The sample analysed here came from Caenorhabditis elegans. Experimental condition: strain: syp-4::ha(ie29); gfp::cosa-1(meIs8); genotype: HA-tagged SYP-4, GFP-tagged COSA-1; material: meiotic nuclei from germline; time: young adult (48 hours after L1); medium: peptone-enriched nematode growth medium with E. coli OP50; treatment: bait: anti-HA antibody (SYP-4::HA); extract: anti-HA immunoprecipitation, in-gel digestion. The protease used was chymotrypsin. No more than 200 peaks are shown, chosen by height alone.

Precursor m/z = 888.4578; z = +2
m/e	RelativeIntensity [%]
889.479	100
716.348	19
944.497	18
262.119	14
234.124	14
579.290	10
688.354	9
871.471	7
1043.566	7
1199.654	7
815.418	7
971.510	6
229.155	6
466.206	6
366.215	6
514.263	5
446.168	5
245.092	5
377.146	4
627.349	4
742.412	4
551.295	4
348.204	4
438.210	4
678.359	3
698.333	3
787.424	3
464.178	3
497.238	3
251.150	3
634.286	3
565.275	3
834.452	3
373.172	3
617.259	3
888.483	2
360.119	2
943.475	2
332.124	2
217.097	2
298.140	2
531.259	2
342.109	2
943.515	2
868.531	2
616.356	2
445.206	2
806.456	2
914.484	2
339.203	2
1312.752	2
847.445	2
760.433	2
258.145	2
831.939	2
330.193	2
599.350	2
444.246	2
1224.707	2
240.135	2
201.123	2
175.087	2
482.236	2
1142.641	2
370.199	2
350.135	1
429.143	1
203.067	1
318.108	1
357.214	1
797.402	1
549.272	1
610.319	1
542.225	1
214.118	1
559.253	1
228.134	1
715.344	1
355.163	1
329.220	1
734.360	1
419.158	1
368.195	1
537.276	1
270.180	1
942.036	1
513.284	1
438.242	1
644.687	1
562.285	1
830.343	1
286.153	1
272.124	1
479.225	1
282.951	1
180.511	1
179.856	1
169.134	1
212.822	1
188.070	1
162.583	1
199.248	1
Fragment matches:
- 944.497: y9
- 262.119: b2
- 234.124: a2
- 579.290: PSSGHL internal
- 1043.566: y10
- 1199.654: y12
- 229.155: y2
- 466.206: PSSGH internal
- 366.215: y3
- 446.168: b4-H2O
- 245.092: b2-NH3
- 377.146: b3
- 348.204: y3-H2O
- 464.178: b4
- 634.286: b6
- 373.172: DSLG internal
- 617.259: b6-NH3
- 360.119: b3-NH3
- 332.124: FDS-H2O internal
- 616.356: y5
- 1312.752: y13
- 847.445: y8
- 258.145: SLG internal
- 240.135: SLG-H2O internal
- 1142.641: y11
- 350.135: FDS internal
- 357.214: SLGV internal
- 559.253: b5-H2O
- 715.344: b7-H2O
- 270.180: LGV internal
- 513.284: y10-H2O(2+)
- 272.124: PSS internal
Sequence: NFDSLGVVPSSGHLHPL
Assignment confidence: near certain
Mods: none; Elemental formula: C80H122N22O24; Monoisotopic mass: 1774.9002 Da; Matched intensity: 34%; Cleavages seen: 11 of 16; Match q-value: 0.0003; Taxon: Caenorhabditis elegans